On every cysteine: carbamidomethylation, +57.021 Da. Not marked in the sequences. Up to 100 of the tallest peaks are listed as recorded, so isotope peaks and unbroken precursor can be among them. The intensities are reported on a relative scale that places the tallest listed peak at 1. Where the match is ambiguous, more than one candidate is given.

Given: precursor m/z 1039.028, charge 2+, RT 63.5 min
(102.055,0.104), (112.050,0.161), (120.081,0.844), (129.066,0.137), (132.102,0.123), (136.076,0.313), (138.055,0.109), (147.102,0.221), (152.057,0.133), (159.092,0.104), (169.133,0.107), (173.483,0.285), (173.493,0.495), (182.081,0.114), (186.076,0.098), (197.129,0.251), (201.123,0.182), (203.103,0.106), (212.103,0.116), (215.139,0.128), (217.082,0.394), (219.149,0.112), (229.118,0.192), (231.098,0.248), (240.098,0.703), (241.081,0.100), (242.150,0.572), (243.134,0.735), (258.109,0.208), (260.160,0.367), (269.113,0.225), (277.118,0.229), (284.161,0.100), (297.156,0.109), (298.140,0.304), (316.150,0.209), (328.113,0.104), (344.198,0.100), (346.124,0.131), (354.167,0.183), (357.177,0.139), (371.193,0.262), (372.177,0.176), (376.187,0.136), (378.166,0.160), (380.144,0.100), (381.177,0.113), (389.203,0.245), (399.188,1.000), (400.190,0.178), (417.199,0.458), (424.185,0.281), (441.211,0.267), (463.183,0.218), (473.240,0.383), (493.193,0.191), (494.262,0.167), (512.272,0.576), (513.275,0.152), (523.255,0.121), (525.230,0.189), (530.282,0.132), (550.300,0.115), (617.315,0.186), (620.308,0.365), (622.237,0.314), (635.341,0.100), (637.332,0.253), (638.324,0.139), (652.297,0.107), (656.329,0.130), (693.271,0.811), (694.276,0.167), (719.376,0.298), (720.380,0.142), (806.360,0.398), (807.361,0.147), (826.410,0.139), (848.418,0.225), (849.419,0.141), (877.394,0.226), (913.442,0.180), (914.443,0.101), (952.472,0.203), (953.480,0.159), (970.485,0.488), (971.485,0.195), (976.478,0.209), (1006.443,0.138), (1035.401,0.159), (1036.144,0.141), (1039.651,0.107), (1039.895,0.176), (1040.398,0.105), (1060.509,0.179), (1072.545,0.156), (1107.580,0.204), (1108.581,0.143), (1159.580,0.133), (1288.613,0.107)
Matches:
1. DTVTISGPQAPVFEFVEQL 99%
Molecular formula: C95H145N21O31
Theoretical neutral mass: 2076.0415 Da
Intensity explained: 47%
Cleavages seen: 10 of 18
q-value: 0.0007
Protein match: Fatty acid synthase (FASN, P49327)
Order not fixed by the main ion series: D1-T2, G7-A10, P11-E14, F15-V16
Fragment annotation:
132.102: y1
260.160: y2
389.203: y3
635.341: y5
1107.580: y9
217.082: b2
316.150: b3
417.199: b4
530.282: b5
617.315: b6
970.485: b10
242.150: y2-H2O
243.134: y2-NH3
371.193: y3-H2O
372.177: y3-NH3
298.140: b3-H2O
399.188: b4-H2O
512.272: b5-H2O
656.329: b7-H2O
952.472: b10-H2O
297.156: internal PQA
344.198: internal PVF
357.177: internal VEQ
376.187: internal VFE
424.185: internal FEF
473.240: internal PVFE
523.255: internal VFEF
620.308: internal PVFEF
719.376: internal PVFEFV
102.055: Imm-E
120.081: Imm-F
400.190: b4-H2O M+1
513.275: b5-H2O M+1
720.380: internal PVFEFV M+1
953.480: b10-H2O M+1
971.485: b10 M+1
1108.581: y9 M+1

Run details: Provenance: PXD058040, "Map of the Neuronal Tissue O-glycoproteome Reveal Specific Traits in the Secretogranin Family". Material from Homo sapiens was analysed. Sample details: strain: SH-SY5Y; material: conditioned culture medium (secretome); genotype: wild type; medium: serum-free RPMI. Protease for the digest: trypsin. Mass spectrometer Orbitrap Fusion, fragmentation HCD.